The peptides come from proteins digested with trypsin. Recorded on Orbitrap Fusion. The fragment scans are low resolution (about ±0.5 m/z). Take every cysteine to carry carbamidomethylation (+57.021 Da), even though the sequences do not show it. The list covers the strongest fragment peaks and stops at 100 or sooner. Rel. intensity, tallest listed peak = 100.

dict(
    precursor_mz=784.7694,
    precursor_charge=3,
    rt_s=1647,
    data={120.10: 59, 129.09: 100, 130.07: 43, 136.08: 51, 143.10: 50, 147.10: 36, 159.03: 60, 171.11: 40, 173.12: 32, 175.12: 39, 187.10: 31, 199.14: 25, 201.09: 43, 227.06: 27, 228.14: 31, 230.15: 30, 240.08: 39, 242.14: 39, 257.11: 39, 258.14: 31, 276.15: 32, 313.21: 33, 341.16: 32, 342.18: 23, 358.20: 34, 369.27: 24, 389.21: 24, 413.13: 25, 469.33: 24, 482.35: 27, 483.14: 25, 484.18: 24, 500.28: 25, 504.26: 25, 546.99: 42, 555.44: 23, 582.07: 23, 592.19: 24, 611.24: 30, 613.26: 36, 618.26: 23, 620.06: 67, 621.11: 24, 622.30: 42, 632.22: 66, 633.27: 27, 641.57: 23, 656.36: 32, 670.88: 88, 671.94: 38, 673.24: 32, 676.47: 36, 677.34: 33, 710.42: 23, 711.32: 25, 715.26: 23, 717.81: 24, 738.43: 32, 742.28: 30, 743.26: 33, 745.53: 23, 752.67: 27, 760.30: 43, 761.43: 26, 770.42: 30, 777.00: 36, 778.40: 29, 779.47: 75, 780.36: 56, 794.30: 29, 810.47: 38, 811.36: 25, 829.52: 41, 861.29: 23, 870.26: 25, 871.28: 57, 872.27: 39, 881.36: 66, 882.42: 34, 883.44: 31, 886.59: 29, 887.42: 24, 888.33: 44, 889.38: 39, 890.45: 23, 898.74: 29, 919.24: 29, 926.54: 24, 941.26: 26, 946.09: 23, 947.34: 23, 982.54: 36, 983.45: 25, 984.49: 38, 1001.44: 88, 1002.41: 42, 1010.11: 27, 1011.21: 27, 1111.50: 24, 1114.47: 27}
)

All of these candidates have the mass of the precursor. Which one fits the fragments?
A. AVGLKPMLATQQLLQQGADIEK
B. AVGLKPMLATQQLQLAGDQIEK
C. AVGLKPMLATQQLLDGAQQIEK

A; AVGLKPMLATQQLLQQGADIEK. The b and y ion matches total 22 for A, 19 for B and 17 for C.

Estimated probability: 99%
What each peak is: 143.10 [a2], 147.10 [y1], 171.11 [b2], 228.14 [b3], 276.15 [y2], 341.16 [b4], 389.21 [y3], 469.33 [b5], 504.26 [y4], 620.06 [b12 2+], 622.30 [y11 2+], 632.22 [y6], 633.27 [y6 iso1], 676.47 [b13 2+], 760.30 [y7], 761.43 [y7 iso1], 810.47 [b8], 811.36 [b8 iso1], 881.36 [b9], 882.42 [b9 iso1], 888.33 [y8], 982.54 [b10 or b19 2+], 1001.44 [y9], 1002.41 [y9 iso1], 1114.47 [y10]